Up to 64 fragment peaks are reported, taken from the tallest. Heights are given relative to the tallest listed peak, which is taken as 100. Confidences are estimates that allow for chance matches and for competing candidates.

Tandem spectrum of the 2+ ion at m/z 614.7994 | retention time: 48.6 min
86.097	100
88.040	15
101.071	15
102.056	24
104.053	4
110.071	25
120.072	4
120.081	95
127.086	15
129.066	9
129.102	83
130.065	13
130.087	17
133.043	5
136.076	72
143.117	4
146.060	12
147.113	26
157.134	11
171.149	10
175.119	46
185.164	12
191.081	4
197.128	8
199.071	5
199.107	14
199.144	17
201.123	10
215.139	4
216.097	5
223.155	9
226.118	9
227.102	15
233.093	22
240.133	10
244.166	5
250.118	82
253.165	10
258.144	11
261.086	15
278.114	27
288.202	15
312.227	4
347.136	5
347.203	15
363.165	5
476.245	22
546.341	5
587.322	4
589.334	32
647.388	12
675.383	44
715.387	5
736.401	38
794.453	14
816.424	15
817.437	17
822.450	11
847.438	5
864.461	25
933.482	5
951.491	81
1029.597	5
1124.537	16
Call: NYSQFIETAR 0.99
Mods: none; Theoretical neutral mass: 1227.5884 Da; Intensity explained: 55%; Backbone bonds with an ion: 7 of 9; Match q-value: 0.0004; Protein match: Exocyst complex component 8 (DPMN_123023, A0A9D4GQI3); Residues: 57-66; Precursor neutral mass: 1227.584 Da
Interpreted peaks:
175.119  y1
347.203  y3
476.245  y4
589.334  y5
736.401  y6
864.461  y7
951.491  y8
278.114  b2
847.438  y7-17
933.482  y8-18
261.086  b2-17
347.136  b3-18
250.118  a2
216.097  internal SQ
363.165  internal SQF
86.097  Imm-L/I
101.071  Imm-Q
102.056  Imm-E
120.081  Imm-F
136.076  Imm-Y

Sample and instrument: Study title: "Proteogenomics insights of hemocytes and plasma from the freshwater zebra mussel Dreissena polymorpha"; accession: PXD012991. Sample source (organism): Dreissena polymorpha. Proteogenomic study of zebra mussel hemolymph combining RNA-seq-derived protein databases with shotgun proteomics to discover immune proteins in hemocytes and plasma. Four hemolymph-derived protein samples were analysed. The digest was prepared with trypsin. For these measurements the instrument was Q Exactive.